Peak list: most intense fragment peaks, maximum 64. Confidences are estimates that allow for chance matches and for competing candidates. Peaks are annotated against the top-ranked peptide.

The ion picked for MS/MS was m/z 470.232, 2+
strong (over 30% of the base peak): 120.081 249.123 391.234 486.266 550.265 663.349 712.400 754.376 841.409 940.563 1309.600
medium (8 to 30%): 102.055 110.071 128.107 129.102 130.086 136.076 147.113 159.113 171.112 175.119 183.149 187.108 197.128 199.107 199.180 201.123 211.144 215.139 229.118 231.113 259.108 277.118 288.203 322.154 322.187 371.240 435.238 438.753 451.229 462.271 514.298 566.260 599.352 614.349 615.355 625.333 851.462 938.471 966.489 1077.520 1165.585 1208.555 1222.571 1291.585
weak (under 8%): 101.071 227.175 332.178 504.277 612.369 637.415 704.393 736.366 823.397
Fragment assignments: y(1) +R 175.119, y(2) +M[+15.9949] 322.154, y(3) +L 435.238, y(4) +D 550.265, y(5) +I 663.349, y(5) 2+ 332.178, b(2) +EF 277.118, y(3)-CH4SO 371.240, y(4)-CH4SO 486.266, y(5)-CH4SO 599.352, b(2)-H2O 259.108, a(1) 102.055, a(2) 249.123, Imm-F 120.081
Suggested sequence: EFIDLM[+15.9949]R (secure, 99%)
Modified residues: oxidation on M6
Calculated monoisotopic mass: 938.4532 Da
Explained intensity: 28%
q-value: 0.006

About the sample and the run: Sample organism: Nicotiana benthamiana. The study isolates plant Cajal bodies from Nicotiana benthamiana leaves by fluorescence-activated nuclei and particle sorting of coilin-GFP-labelled particles and profiles them by label-free proteomics against nuclear input and negative-control samples. TurboID proximity labelling with Cajal body proteins as baits, against free TurboID, complements the isolated proteome. The deposited runs are search-engine peak list partitions, each pooling spectra from all samples of one experiment. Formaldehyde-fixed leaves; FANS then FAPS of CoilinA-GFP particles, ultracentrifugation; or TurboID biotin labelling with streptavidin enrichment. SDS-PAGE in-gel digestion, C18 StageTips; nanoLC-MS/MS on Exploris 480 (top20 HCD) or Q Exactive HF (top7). Cleavage enzyme: trypsin. Fragments with a clear isotope pattern were recalculated as singly charged ions.